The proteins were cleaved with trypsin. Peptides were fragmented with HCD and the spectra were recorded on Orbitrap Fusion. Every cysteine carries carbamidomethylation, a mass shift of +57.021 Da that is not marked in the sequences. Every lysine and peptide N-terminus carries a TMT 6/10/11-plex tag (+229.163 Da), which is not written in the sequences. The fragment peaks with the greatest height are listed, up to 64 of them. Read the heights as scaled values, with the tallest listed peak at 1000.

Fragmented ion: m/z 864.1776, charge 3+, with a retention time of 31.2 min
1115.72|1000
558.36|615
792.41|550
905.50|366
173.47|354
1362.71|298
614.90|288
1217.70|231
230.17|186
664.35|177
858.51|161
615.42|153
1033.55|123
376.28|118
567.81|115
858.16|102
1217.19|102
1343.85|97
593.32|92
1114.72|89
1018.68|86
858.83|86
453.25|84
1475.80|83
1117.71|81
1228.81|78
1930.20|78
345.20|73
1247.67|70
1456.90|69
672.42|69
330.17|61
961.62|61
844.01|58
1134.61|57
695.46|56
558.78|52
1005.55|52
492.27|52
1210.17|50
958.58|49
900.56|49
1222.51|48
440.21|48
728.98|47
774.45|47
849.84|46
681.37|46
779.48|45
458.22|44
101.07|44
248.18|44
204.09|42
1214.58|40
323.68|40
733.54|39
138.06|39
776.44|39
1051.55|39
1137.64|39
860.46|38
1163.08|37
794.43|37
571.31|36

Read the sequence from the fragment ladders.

Precursor (3+) at m/z 864.1776: neutral mass 2589.511 Da.

y ions read from the C-terminal end; the starting point is water plus a proton (19.018):
y1 376.28: +357.26 = K(+229.16)
y2 733.54: +357.26 = K(+229.16)
y? 1018.68: +285.14 = a gap that may be E + R, or V + W (this step gives no order)
y? 1115.72: +97.04 = P
y? 1228.81: +113.09 = L/I
y? 1343.85: +115.04 = D
Final y -> MH+: 1246.67 = a gap (residues unknown)

b ions, from the N-terminus, starting at a proton (1.007):
b1 345.20: +344.19 = D with the terminal +229.16
b2 492.27: +147.07 = F
b3 593.32: +101.05 = T
b4 664.35: +71.03 = A
b5 792.41: +128.06 = Q
b6 905.50: +113.09 = L/I
b7 1033.55: +128.05 = Q
b8 1134.61: +101.06 = T
b9 1247.67: +113.06 = L/I
b10 1362.71: +115.04 = D
b11 1475.80: +113.09 = L/I

From these steps alone: DFTAQLQTLDLP[gap 285.14]KK. Leu and Ile weigh the same, so both are written L.

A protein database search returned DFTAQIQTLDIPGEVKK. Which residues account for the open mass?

285.14: GEV, 285.132 by calculation
The whole peptide comes to 2589.499 Da, against 2589.511 measured.

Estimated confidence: 99%
Peak labels:
m/z 101.07: Q immonium
m/z 230.17: intact tag
m/z 330.17: int(TLD)
m/z 345.20: b_1
m/z 376.28: y_1
m/z 458.22: int(QTLD)
m/z 492.27: b_2
m/z 558.36: y_6++
m/z 593.32: b_3
m/z 614.90: y_7++
m/z 664.35: b_4
m/z 672.42: y_8++
m/z 733.54: y_2
m/z 779.48: y_10++
m/z 792.41: b_5
m/z 858.16: parent-H2O+++
m/z 858.51: parent-NH3+++
m/z 905.50: b_6
m/z 1018.68: y_5
m/z 1033.55: b_7
m/z 1115.72: y_6
m/z 1134.61: b_8
m/z 1228.81: y_7
m/z 1247.67: b_9
m/z 1343.85: y_8
m/z 1362.71: b_10
m/z 1456.90: y_9
m/z 1475.80: b_11